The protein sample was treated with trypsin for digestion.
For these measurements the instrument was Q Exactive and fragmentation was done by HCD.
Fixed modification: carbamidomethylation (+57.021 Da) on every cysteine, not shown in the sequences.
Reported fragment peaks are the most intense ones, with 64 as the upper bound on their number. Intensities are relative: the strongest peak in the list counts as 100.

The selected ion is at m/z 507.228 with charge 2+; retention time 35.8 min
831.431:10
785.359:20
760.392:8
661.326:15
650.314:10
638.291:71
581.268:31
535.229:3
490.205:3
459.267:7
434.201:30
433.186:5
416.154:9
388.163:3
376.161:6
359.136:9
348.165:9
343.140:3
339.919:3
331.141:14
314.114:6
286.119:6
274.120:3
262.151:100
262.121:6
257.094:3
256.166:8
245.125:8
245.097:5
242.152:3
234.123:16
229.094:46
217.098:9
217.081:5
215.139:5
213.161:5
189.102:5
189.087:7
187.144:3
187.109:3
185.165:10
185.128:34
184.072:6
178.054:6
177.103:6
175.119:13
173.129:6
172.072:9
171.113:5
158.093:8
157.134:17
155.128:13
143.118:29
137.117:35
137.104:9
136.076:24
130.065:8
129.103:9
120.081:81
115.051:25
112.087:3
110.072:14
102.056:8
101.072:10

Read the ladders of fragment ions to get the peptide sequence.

The precursor is at m/z 507.228, its charge is 2+, and its neutral mass is 1012.441 Da.

Beginning at water plus a proton (19.018), read the y ions from the C-terminus:
y1 175.119: +156.101 = R
y2 262.151: +87.032 = S
y4 434.201: +172.050 = possibly D + G (order not shown)
y5 581.268: +147.067 = F
y6 638.291: +57.023 = G
y7 785.359: +147.068 = F
Gap from the last y ion to MH+: 228.09 = possibly M + P, or N + N (order not shown)

Stepping through the b ions from the N-terminus, beginning from a proton (1.007):
b(n) 115.051: +114.044 = maybe N, or G + G
b(n) 229.094: +114.043 = N
b(n) 376.161: +147.067 = F
b(n) 433.186: +57.025 = G

Sequence with mass gaps: [114.044 Da]NFGF[172.050 Da]SR.

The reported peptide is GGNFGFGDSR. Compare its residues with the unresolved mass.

114.044 Da is GG, whose residues add up to 114.043.
172.050 Da is GD, whose residues add up to 172.048.
Peptide mass: 1012.436 Da (calculated).

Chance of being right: 99%
Fragment matches: 112.087 (imm R-NH3) | 115.051 (b2) | 120.081 (imm F) | 158.093 (y1-NH3) | 172.072 (GN internal) | 175.119 (y1) | 229.094 (b3) | 234.123 (NF-CO internal) | 245.125 (y2-NH3) | 262.121 (NF internal) | 262.151 (y2) | 348.165 (a4) | 359.136 (b4-NH3) | 376.161 (b4) | 416.154 (b5-NH3) | 433.186 (b5) | 434.201 (y4) | 581.268 (y5) | 638.291 (y6) | 785.359 (y7)